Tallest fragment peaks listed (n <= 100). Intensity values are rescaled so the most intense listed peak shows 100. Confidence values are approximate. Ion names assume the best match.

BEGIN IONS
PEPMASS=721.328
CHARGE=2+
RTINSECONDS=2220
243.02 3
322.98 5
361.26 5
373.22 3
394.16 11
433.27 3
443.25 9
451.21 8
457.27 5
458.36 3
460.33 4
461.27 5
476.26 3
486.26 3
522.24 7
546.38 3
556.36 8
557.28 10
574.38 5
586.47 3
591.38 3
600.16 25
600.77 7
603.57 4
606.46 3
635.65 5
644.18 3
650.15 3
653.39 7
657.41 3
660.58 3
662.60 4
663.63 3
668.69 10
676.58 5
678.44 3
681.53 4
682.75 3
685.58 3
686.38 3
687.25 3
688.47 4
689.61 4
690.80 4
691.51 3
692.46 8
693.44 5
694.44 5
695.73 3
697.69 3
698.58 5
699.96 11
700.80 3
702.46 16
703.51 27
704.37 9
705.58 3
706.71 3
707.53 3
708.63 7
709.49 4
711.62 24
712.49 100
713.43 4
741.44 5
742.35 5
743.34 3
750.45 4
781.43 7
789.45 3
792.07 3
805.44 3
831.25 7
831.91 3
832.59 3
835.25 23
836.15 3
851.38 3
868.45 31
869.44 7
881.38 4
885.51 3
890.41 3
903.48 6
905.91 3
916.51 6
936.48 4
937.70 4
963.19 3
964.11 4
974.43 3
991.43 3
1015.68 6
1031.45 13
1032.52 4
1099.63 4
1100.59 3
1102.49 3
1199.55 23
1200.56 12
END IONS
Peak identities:
m/z 451.21: y3
m/z 522.24: y4
m/z 653.39: y5
m/z 781.43: y6
m/z 868.45: y7
m/z 1031.45: y8
m/z 1102.49: y9
m/z 1199.55: y10
m/z 600.16: y10++
m/z 574.38: b5
m/z 789.45: b7
m/z 991.43: b9
m/z 433.27: y3-H2O
m/z 851.38: y7-NH3
m/z 394.16: b4-NH3
m/z 556.36: b5-H2O
m/z 557.28: b5-NH3
m/z 903.48: b8-NH3
m/z 974.43: b9-NH3
m/z 546.38: a5
m/z 712.49: p-H2O++
m/z 869.44: y7 isotope
m/z 1032.52: y8 isotope
m/z 1200.56: y10 isotope
Potential peptides: {"QNPAYSQMAFER": "firm, 99%"}
Theoretical neutral mass: 1440.6456 Da | Share of listed intensity explained: 44% | Bonds covered: 8 of 11 | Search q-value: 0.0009 | Observed mass: 1440.641 Da | Residues the ladder does not order: Q1-N2, F10-R12

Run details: Recorded for this sample: run type: fraction series; organism: Methanosaeta and Candidatus Velamenicoccus archaeovorus (enrichment culture); material: cells; medium: methanogenic medium with limonene as carbon source; fraction: gel slice 10. Proteins were digested with trypsin. Measured on LTQ Orbitrap Velos (CID). Expect fragment mass errors of up to 0.5 m/z.